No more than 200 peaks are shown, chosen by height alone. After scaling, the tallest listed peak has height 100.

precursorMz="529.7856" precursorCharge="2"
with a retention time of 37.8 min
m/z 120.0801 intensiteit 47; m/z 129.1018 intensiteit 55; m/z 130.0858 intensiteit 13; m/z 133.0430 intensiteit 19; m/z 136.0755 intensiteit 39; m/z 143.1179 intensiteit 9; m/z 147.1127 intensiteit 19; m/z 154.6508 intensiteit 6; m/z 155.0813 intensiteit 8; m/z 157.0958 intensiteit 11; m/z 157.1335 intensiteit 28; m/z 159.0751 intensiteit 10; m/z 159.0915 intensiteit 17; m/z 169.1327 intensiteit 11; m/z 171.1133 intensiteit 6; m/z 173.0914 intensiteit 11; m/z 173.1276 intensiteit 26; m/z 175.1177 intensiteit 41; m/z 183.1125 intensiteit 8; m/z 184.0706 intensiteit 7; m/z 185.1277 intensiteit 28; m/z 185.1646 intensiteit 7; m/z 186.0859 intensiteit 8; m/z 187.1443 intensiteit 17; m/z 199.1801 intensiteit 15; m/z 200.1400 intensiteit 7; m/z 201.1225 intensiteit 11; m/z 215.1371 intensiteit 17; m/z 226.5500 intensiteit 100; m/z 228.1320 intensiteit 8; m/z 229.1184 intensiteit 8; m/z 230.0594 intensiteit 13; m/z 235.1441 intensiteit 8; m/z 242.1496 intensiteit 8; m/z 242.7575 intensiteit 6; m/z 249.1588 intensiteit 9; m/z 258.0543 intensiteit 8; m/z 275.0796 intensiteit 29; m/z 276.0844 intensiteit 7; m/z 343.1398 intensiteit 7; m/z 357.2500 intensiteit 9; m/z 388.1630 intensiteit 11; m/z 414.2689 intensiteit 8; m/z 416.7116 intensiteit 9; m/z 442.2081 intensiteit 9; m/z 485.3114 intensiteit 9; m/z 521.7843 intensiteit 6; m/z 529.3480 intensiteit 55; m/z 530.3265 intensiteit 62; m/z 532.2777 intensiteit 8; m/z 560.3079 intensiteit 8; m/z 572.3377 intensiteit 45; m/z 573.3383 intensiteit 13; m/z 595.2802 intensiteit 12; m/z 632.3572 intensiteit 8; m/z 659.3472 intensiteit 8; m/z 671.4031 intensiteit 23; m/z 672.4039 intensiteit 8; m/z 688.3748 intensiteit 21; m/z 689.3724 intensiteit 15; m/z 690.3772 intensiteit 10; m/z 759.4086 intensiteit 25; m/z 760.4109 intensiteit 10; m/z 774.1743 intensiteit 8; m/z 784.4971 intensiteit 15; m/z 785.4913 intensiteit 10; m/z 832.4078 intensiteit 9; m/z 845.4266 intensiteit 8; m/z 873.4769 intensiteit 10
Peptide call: C[Carbamidomethyl]NLVSAGPLK
Estimated confidence: 99%
PTMs: carbamidomethylation on C1; Elemental formula: C45H79N13O14S; Calculated mass: 1057.5590 Da; Mass error: -2.2 ppm; Bonds covered: 7 of 9; Precursor neutral mass: 1057.557 Da; Residues the ladder does not order: C1-N2, P8-L9
Annotation: 147.1127 is y1, 357.2500 is y3, 414.2689 is y4, 485.3114 is y5, 572.3377 is y6, 671.4031 is y7, 784.4971 is y8, 275.0796 is b2, 388.1630 is b3, 129.1018 is y1-H2O, 130.0858 is y1-NH3, 258.0543 is b2-NH3, 133.0430 is a1, 276.0844 is b2 isotope, 573.3383 is y6 isotope, 672.4039 is y7 isotope

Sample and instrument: Proteolysis: trypsin. Peptides were fragmented with HCD and the spectra were recorded on Orbitrap Exploris 480.